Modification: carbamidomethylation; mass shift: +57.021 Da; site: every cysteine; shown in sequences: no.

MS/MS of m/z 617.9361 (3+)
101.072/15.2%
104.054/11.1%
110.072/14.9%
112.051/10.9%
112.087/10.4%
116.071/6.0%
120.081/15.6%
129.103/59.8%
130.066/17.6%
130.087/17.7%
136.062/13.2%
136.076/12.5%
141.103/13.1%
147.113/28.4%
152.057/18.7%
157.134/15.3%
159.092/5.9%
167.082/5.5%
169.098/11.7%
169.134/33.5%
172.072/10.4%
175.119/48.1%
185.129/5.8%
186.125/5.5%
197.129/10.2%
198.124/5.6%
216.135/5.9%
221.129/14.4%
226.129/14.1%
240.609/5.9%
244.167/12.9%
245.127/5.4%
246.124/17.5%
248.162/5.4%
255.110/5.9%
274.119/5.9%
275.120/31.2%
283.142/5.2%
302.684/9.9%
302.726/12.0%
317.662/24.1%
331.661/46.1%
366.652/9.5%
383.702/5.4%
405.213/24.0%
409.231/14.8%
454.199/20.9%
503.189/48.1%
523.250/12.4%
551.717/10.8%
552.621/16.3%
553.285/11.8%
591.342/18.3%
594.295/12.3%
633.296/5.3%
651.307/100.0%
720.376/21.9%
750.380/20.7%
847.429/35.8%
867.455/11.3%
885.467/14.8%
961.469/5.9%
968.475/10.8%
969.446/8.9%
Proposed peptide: RRS(+79.97)S(+79.97)LMNPVGASSSSR
Certainty: high, 99%
Mods: phosphorylation on S3 and phosphorylation on S4
Molecular formula: C66H120N26O30P2S
Monoisotopic mass: 1850.7860 Da
Explained intensity: 40%
Backbone bonds with an ion: 8 of 15
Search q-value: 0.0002
Source protein: Nucleotide-sugar transporter (NCU03097, Q7SCZ0)
Location: 153-168
Measured neutral mass: 1850.786 Da
Order not shown by the fragments: R1-S3, S4-M6
Annotation:
651.31	y7
175.12	y1
503.19	b7++
331.66	b5-H3PO4++
847.43	y9
275.12	b4-H3PO4++
454.20	b7-H3PO4++
750.38	y8
523.25	y5
594.30	y6
104.05	M immonium
551.72	b8++
112.09	R-NH3 immonium
240.61	b3++
961.47	y10
245.13	y2-NH3
633.30	y7-H2O

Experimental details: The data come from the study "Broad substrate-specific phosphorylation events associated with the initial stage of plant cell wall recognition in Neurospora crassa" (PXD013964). The sample was prepared from Neurospora crassa. Recorded for this sample: strain: FGSC 2489; genotype: wild type; medium: Vogel's salts, pre-grown on 2% sucrose; treatment: glucomannodextrins; dose: 2 mM; time: 2 minute; extract: IMAC phosphopeptide enrichment. The protein sample was treated with trypsin for digestion. MS/MS acquired on Q Exactive.